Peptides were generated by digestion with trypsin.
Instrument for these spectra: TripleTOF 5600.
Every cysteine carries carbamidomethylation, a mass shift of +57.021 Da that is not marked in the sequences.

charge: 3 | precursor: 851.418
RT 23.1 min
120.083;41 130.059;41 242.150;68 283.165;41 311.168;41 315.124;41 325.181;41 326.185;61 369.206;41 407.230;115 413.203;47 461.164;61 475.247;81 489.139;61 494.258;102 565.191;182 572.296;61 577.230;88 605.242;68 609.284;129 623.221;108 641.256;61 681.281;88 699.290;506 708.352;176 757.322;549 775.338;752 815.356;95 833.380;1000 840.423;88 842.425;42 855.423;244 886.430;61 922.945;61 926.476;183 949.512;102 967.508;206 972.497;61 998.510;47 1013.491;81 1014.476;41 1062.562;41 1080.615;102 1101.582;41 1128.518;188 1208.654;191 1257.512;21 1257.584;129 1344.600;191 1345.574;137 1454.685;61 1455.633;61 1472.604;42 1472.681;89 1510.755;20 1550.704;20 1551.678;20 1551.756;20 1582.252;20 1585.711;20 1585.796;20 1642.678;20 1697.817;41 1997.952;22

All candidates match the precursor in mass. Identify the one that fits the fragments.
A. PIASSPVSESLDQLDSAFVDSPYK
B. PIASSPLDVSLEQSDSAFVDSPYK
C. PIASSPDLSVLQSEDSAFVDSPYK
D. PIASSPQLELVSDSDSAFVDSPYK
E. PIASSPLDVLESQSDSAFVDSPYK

Candidate C.

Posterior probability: 0.98
Explained peaks:
407.230,y3 +PYK
494.258,y4 +S
609.284,y5 +D
708.352,y6 +V
855.423,y7 +F
926.476,y8 +A
1013.491,y9 +S
1128.518,y10 +D
1257.584,y11 +E
1344.600,y12 +S
1472.681,y13 +Q
1585.711,y14 +L
886.430,y16²⁺ +SV
369.206,b4
967.508,b10
1080.615,b11 +L
1208.654,b12 +Q
1697.817,b17
1454.685,y13-H2O
1455.633,y13-NH3
949.512,b10-H2O
1062.562,b11-H2O
413.203,internal-SPDL
120.083,imm. F